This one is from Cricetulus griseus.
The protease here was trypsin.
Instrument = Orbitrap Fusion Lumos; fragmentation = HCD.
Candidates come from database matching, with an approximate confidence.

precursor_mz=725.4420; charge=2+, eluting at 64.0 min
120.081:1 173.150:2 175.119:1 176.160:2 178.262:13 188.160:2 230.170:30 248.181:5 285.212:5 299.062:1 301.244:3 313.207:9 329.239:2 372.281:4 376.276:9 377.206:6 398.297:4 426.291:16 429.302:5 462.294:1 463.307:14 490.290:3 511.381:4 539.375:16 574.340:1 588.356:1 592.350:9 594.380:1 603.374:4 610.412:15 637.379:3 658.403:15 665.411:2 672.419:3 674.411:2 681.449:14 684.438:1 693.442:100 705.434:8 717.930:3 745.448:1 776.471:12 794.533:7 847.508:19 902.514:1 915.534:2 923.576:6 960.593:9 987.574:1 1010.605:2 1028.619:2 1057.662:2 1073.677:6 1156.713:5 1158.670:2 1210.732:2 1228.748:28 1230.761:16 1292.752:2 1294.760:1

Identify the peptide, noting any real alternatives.
(tmt)-M(ox)LIAALESK(tmt)
Probability correct: 0.99
Lower-ranked matches: none

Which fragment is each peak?
376.276 → y1
463.307 → y2
592.350 → y3
705.434 → y4
776.471 → y5
847.508 → y6
960.593 → y7
1073.677 → y8
377.206 → b1
490.290 → b2
603.374 → b3
674.411 → b4
745.448 → b5
987.574 → b7
574.340 → y3-H2O
426.291 → b2-CH4SO
539.375 → b3-CH4SO
610.412 → b4-CH4SO
681.449 → b5-CH4SO
794.533 → b6-CH4SO
923.576 → b7-CH4SO
1010.605 → b8-CH4SO
462.294 → a2
693.442 → precursor-CH4SO²⁺
230.170 → cleaved tag

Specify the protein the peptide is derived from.
Myosin, heavy polypeptide 14 (A0A8C2LEB2), residues 1866 to 1874; it is shared, with other genes numbering 4.